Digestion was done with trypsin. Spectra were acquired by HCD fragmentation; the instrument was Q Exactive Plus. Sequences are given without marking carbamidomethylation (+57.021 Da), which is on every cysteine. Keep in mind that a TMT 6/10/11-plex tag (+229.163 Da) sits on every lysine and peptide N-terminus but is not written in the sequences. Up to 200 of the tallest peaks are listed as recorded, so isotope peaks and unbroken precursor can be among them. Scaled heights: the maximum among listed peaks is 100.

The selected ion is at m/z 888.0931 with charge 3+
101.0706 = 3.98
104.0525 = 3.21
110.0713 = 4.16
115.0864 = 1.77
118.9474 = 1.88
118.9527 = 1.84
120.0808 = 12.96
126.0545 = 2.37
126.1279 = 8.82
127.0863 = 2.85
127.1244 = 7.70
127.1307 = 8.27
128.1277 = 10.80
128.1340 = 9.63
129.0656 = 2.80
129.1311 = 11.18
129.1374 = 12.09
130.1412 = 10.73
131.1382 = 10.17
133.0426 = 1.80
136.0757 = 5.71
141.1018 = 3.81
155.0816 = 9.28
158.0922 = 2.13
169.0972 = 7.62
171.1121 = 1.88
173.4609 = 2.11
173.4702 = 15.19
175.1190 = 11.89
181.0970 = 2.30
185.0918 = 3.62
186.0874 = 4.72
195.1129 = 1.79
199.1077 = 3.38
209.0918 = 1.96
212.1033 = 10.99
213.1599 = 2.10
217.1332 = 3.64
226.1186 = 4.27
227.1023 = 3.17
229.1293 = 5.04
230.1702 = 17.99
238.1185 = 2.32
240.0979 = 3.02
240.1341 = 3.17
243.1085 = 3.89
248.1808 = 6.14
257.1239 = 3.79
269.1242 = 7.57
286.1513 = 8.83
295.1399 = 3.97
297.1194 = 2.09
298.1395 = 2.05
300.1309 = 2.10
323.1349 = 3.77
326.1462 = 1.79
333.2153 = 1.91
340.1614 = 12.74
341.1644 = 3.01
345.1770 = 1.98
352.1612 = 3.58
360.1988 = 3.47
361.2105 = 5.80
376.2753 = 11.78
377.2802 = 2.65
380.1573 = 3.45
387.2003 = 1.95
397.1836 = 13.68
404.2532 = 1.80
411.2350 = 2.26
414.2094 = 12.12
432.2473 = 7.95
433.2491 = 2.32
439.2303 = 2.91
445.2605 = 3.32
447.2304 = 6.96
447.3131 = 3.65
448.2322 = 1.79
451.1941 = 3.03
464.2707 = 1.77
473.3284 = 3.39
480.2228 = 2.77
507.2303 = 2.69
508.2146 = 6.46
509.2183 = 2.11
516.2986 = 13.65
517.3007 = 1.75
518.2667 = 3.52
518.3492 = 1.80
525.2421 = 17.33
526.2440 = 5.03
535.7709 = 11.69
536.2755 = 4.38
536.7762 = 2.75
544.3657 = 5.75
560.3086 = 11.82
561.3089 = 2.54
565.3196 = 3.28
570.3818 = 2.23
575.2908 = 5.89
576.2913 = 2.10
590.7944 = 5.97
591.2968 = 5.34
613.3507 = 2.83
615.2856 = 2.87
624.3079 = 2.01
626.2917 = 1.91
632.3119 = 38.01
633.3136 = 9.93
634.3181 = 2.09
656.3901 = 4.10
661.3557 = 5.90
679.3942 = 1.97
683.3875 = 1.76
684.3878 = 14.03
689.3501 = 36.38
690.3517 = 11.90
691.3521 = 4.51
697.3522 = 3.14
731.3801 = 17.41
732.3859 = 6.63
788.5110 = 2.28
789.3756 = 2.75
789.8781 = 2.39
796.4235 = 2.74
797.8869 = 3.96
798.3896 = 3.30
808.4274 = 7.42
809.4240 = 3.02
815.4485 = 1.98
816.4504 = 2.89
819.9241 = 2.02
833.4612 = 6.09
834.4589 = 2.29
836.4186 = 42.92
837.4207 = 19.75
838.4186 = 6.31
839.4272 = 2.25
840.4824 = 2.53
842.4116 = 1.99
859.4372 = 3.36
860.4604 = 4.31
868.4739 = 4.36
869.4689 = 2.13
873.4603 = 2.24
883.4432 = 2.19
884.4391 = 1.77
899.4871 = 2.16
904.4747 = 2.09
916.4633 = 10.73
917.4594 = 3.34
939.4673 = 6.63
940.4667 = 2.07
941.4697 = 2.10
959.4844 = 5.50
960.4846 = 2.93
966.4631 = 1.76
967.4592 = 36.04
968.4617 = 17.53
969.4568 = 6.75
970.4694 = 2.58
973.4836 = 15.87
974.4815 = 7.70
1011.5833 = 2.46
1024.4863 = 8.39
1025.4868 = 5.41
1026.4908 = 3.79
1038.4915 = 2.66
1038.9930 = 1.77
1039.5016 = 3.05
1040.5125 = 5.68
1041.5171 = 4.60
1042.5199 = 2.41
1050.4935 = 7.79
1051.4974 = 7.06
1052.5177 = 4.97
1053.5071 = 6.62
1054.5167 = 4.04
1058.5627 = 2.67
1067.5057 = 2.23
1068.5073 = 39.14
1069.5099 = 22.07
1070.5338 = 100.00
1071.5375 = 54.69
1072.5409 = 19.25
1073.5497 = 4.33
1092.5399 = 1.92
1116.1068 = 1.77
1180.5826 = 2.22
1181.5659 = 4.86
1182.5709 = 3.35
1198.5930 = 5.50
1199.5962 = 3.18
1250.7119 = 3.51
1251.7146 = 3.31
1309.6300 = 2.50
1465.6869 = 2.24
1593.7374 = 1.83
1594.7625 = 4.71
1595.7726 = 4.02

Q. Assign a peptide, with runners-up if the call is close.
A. {"MAQEFMTPGGGQQPGGQVGGASGQR": "firm"}

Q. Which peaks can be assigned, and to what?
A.
m/z 101.0706: imm Q
m/z 104.0525: imm M
m/z 120.0808: imm F
m/z 126.1279: reporter ion
m/z 127.0863: PG-CO internal
m/z 127.1244: reporter ion
m/z 127.1307: reporter ion
m/z 128.1277: reporter ion
m/z 128.1340: reporter ion
m/z 129.0656: GA internal
m/z 129.1311: reporter ion
m/z 129.1374: reporter ion
m/z 130.1412: reporter ion
m/z 131.1382: reporter ion
m/z 155.0816: PG internal
m/z 158.0922: y1-NH3
m/z 171.1121: TP-CO internal
m/z 175.1190: y1
m/z 181.0970: TP-H2O internal
m/z 186.0874: GQ internal
m/z 199.1077: TP internal
m/z 212.1033: PGG internal
m/z 226.1186: QP internal
m/z 229.1293: QQ-CO internal
m/z 230.1702: cleaved tag
m/z 243.1085: GGQ internal
m/z 257.1239: QQ internal
m/z 269.1242: PGGG internal
m/z 286.1513: y2-NH3
m/z 300.1309: GGGQ internal
m/z 333.2153: a1
m/z 340.1614: QPGG internal
m/z 341.1644: QPGG internal isotope
m/z 360.1988: y3
m/z 361.2105: b1
m/z 397.1836: PGGGQ internal
m/z 404.2532: a2
m/z 432.2473: b2
m/z 433.2491: b2 isotope
m/z 439.2303: PGGQV internal
m/z 447.2304: y4
m/z 448.2322: y4 isotope
m/z 518.2667: y5
m/z 525.2421: PGGGQQ internal
m/z 526.2440: PGGGQQ internal isotope
m/z 535.7709: y12^2+
m/z 536.2755: y12^2+ isotope
m/z 536.7762: y12^2+ 2nd isotope
m/z 560.3086: b3
m/z 561.3089: b3 isotope
m/z 575.2908: y6
m/z 576.2913: y6 isotope
m/z 590.7944: y13-H2O^2+
m/z 591.2968: y13-H2O^2+ isotope
m/z 615.2856: y7-NH3
m/z 632.3119: y7
m/z 633.3136: y7 isotope
m/z 634.3181: y7 2nd isotope
m/z 661.3557: a4
m/z 689.3501: b4
m/z 690.3517: b4 isotope
m/z 691.3521: b4 2nd isotope
m/z 731.3801: y8
m/z 732.3859: y8 isotope
m/z 789.3756: y18-NH3^2+
m/z 789.8781: y18-NH3^2+ isotope
m/z 797.8869: y18^2+
m/z 798.3896: y18^2+ isotope
m/z 808.4274: a5
m/z 809.4240: a5 isotope
m/z 836.4186: b5
m/z 837.4207: b5 isotope
m/z 838.4186: b5 2nd isotope
m/z 839.4272: b5 3rd isotope
m/z 842.4116: y9-NH3
m/z 859.4372: y9
m/z 916.4633: y10
m/z 917.4594: y10 isotope
m/z 939.4673: a6
m/z 940.4667: a6 isotope
m/z 941.4697: a6 2nd isotope
m/z 967.4592: b6
m/z 968.4617: b6 isotope
m/z 969.4568: b6 2nd isotope
m/z 973.4836: y11
m/z 974.4815: y11 isotope
m/z 1040.5125: a7
m/z 1041.5171: a7 isotope
m/z 1042.5199: a7 2nd isotope
m/z 1050.4935: b7-H2O
m/z 1051.4974: b7-H2O isotope
m/z 1052.5177: y12-H2O
m/z 1053.5071: y12-NH3
m/z 1054.5167: y12-NH3 isotope
m/z 1068.5073: b7
m/z 1069.5099: b7 isotope
m/z 1070.5338: y12
m/z 1071.5375: y12 isotope
m/z 1072.5409: y12 2nd isotope
m/z 1073.5497: y12 3rd isotope
m/z 1180.5826: y13-H2O
m/z 1181.5659: y13-NH3
m/z 1182.5709: y13-NH3 isotope
m/z 1198.5930: y13
m/z 1199.5962: y13 isotope
m/z 1309.6300: y14-NH3
m/z 1594.7625: y18
m/z 1595.7726: y18 isotope